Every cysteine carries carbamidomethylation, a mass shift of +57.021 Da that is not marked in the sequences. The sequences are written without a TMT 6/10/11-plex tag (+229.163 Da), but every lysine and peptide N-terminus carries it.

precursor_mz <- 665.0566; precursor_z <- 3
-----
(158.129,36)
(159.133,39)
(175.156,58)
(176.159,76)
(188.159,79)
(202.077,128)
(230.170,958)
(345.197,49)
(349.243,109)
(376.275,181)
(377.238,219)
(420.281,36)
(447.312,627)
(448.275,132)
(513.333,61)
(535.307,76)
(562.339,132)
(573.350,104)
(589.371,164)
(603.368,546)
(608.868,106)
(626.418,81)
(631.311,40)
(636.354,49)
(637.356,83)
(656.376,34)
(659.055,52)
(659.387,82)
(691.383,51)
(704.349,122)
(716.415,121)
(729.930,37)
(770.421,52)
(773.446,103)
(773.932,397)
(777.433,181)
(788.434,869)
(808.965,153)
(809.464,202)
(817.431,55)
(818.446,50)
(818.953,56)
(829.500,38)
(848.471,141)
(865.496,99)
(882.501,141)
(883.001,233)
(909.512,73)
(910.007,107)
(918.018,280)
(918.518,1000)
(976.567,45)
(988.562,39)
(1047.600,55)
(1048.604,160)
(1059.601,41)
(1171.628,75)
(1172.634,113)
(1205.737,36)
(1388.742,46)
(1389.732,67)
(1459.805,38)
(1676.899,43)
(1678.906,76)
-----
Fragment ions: 376.28 is y1+; 447.31 is y2+; 562.34 is y3+; 691.38 is y4+; 788.43 is y5+; 573.35 is y6++; 608.87 is y7++; 729.93 is y9++; 773.45 is y10++; 808.97 is y11++; 377.24 is b1+; 448.28 is b2+; 535.31 is b3+; 777.43 is b5+; 848.47 is b6+; 1205.74 is b7+; 603.37 is b7++; 716.42 is b9++; 773.93 is b10++; 770.42 is y5-H2O+; 349.24 is a1+; 420.28 is a2+; 659.06 is p-H2O+++; 659.39 is p-NH3+++; 230.17 is tag ion; 809.46 is y11++ 13C
Call: FASEIAKPEDAK, very strong, 99%
PTMs: only the fixed ones
Formula: C82[13C]12H152N17[15N]3O26
Monoisotopic mass: 1992.1500 Da
Error: -1.0 ppm
Share of listed intensity explained: 59%
Cleavages seen: 10 of 11
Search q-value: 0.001
Measured neutral mass: 1992.148 Da
Order not shown by the fragments: E4-I5

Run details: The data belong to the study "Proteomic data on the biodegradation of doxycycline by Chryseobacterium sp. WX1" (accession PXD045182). Sampled organism(s): Chryseobacterium sp. P567. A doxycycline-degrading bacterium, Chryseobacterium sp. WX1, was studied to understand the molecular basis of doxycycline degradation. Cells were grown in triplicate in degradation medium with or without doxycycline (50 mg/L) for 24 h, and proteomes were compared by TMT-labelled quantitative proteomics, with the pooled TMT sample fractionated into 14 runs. Conditions of this sample: strain: WX1; material: cells; time: 24 h; medium: doxycycline degradation medium. Cleaved with trypsin. Fragmentation: HCD; instrument: Orbitrap Exploris 480.